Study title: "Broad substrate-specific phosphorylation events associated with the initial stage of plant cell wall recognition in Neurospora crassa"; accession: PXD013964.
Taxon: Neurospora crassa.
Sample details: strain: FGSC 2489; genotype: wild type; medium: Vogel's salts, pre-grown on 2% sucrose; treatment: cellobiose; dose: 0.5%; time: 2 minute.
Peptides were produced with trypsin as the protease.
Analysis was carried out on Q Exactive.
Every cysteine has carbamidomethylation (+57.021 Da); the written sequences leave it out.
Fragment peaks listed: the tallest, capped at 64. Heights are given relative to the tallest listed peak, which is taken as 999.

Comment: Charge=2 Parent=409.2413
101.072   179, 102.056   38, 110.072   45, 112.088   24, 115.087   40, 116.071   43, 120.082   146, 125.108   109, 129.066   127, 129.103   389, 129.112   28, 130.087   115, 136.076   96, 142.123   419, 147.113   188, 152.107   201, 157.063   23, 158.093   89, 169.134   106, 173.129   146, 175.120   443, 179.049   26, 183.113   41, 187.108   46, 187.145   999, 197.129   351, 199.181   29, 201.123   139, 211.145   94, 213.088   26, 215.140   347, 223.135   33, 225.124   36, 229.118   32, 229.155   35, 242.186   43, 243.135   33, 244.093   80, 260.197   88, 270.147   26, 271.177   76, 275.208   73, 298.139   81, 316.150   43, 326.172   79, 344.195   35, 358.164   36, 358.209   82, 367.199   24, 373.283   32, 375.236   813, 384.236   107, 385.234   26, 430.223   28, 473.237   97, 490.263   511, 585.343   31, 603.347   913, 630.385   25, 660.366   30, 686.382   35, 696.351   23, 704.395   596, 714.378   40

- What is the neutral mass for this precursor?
  By the relation M = (m/z − 1.00728) × 2, M is 816.468 Da.

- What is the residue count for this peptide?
  The peptide is 7 residues long.

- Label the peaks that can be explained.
  immonium R-17 at 112.088; y1-17 at 158.093; int. SL-28 at 173.129; y1 at 175.120; int. SL-18 at 183.113; a2 at 187.145; b2-18 at 197.129; int. SL at 201.123; b2 at 215.140; int. LD at 229.118; y2-17 at 271.177; int. LDS-18 at 298.139; int. LDS at 316.150; y3-17 at 358.209; y3 at 375.236; y4-17 at 473.237; y4 at 490.263; y5 at 603.347; y6-18 at 686.382; y6 at 704.395

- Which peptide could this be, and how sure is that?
  * LTLDSLR	firm, 99%

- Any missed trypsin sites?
  Zero missed sites.

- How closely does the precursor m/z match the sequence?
  Against the calculated m/z of 409.2425, the error is -3.0 ppm.